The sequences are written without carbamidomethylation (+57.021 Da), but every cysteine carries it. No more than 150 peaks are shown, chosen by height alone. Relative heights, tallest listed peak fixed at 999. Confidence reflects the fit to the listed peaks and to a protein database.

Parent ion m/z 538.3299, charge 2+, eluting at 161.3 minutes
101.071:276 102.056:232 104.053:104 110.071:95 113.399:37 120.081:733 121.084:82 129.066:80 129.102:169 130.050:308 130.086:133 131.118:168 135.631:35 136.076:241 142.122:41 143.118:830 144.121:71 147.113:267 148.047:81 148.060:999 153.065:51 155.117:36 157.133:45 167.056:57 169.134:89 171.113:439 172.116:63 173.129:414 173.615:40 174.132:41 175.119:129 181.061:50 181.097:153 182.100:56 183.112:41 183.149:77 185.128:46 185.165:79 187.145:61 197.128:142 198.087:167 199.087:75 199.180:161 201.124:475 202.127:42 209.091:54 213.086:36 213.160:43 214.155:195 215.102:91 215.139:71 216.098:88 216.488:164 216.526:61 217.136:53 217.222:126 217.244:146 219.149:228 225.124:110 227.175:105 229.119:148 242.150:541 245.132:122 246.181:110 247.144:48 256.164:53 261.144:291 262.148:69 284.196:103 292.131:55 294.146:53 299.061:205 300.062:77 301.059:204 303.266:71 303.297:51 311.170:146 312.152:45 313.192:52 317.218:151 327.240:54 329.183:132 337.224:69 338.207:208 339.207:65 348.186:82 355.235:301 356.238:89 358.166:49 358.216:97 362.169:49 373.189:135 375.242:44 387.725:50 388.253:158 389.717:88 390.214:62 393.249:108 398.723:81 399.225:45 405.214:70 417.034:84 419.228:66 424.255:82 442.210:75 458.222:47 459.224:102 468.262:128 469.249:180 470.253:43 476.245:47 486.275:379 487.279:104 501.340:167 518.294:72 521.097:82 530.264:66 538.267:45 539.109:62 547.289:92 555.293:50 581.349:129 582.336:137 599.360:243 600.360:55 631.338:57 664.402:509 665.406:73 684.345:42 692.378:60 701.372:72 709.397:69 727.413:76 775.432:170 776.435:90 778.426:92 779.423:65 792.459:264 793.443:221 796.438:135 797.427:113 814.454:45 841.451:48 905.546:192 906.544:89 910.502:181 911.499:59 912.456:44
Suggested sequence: GLLQYLAAVK (high)
Molecular formula: C51H86N12O13
Matched intensity: 25%
From protein: Cytosolic carboxypeptidase 1 (AGTPBP1, Q9UPW5)
Peaks accounted for: y(1) at 147.11, y(2) at 246.18, y(3) at 317.22, y(4) at 388.25, y(5) at 501.34, y(6) at 664.40, y(7) at 792.46, y(8) at 905.55, b(2) at 171.11, b(3) at 284.20, y(1)-H2O at 129.10, y(1)-NH3 at 130.09, y(7)-NH3 at 775.43, a(2) at 143.12, int LAA at 256.16, int LQY at 405.21, int YLAA at 419.23, int LLQY at 518.29, imm Q at 101.07, imm Y at 136.08, a(2) isotope at 144.12, b(2) isotope at 172.12, y(6) isotope at 665.41, y(7)-NH3 isotope at 776.44, y(8) isotope at 906.54
Probable second peptide in the scan: QLLMLQSLE, charge 2, m/z 537.80; its peaks: y(1) at 148.06, b(2) at 242.15, y(2) at 261.14, b(3) at 355.24, b(4) at 486.28, b(5) at 599.36, b(6) at 727.41

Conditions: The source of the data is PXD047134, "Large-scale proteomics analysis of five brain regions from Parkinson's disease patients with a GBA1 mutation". Origin (species): Homo sapiens. Conditions of this sample: material: brain tissue; clinical group: idiopathic Parkinson's disease. Peptides were generated by digestion with trypsin. Fragmentation was carried out by HCD, with Q Exactive HF as the instrument.